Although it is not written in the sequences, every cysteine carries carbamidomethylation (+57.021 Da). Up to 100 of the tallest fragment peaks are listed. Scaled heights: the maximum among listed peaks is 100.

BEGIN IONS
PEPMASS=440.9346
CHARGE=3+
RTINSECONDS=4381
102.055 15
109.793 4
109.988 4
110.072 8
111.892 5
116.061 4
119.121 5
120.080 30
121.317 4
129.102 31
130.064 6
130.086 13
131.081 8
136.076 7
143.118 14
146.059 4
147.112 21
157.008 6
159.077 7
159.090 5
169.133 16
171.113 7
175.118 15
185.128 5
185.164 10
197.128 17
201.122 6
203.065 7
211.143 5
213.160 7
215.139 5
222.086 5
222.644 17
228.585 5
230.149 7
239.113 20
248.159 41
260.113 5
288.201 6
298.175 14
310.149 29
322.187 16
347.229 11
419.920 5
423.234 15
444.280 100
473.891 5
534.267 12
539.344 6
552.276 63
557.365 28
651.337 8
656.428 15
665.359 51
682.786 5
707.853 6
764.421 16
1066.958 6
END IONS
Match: THALEIVIPVTK
Match confidence: very high
Alternative assignments: nothing close
Mods: none
Formula: C61H105N15O17
Monoisotopic mass: 1319.7813 Da
Share of listed intensity explained: 74%
Cleavages seen: 10 of 11
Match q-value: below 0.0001
Taxon: Marchantia polymorpha
Order not shown by the fragments: T1-H2
Peak assignments:
  102.055 immonium E
  110.072 immonium H
  129.102 y1-H2O
  130.086 y1-NH3
  147.112 y1
  169.133 int PV-CO
  185.128 int AL
  185.164 int IV-CO
  197.128 int PV
  201.122 int VT
  211.143 int IP
  213.160 int IV
  222.644 y4++
  230.149 y2-H2O
  239.113 b2
  248.159 y2
  298.175 int PVT
  310.149 b3
  322.187 int HAL
  347.229 y3
  423.234 b4
  444.280 y4
  534.267 b5-H2O
  552.276 b5
  557.365 y5
  656.428 y6
  665.359 b6
  764.421 b7

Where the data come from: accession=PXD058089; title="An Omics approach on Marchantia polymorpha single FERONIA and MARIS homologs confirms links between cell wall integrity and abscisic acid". In terms of species, the sample is from Marchantia polymorpha. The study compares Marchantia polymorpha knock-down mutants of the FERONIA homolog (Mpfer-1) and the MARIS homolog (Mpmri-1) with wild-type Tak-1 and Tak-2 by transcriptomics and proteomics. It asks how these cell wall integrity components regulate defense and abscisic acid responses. Sample details: run type: fraction series; material: thallus with rhizoids; pooled conditions: Tak-1, Tak-2, Mpfer-1, Mpmri-1; extract: strong cation exchange fractionation; fraction: SCX fraction 8. The proteins underwent trypsin digestion. Instrument: Q Exactive Plus; fragmentation: HCD.